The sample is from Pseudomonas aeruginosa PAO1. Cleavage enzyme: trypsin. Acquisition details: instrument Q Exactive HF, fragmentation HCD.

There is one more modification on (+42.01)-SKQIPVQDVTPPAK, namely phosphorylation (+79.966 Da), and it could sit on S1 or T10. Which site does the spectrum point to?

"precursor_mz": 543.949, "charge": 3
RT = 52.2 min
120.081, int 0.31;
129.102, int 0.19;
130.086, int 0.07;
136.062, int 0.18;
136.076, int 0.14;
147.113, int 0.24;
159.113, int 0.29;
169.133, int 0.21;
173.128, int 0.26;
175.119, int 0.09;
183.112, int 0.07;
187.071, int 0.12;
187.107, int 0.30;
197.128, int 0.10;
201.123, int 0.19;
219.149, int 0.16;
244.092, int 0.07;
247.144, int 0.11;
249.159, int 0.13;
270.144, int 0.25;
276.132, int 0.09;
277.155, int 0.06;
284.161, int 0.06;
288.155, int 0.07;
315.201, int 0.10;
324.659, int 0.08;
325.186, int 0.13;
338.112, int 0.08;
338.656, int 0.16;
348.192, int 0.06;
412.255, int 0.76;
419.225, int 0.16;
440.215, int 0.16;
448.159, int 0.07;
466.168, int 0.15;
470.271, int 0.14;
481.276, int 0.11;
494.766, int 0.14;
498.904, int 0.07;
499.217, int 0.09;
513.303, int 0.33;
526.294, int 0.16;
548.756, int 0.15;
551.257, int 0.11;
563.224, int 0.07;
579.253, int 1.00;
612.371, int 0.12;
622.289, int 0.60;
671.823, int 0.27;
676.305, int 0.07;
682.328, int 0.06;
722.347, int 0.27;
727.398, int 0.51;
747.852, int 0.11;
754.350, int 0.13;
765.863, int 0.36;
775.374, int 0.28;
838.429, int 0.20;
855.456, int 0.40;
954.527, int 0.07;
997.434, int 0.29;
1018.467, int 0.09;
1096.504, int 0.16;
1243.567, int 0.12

The site that agrees with b4+ at 579.253, y7+ at 727.398 and y8+ at 855.456 is S1 and not T10. Assigned site S1: (+42.01)-S(+79.97)KQIPVQDVTPPAK.

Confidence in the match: 0.98
Matched peaks: 147.113 is y1+, 315.201 is y3+, 412.255 is y4+, 513.303 is y5+, 612.371 is y6+, 727.398 is y7+, 855.456 is y8+, 954.527 is y9+, 526.294 is y10++, 338.112 is b2+, 466.168 is b3+, 579.253 is b4+, 676.305 is b5+, 338.656 is b5++, 775.374 is b6+, 1018.467 is b8+, 129.102 is y1-H2O+, 130.086 is y1-NH3+, 201.123 is y2-NH3+, 838.429 is y8-NH3+, 419.225 is y8-H2O++, 448.159 is b3-H2O+, 481.276 is b4-H3PO4+, 551.257 is a4+, 169.133 is internal PV-CO, 197.128 is internal PV, 244.092 is internal QD, 325.186 is internal PVQ, 440.215 is internal PVQD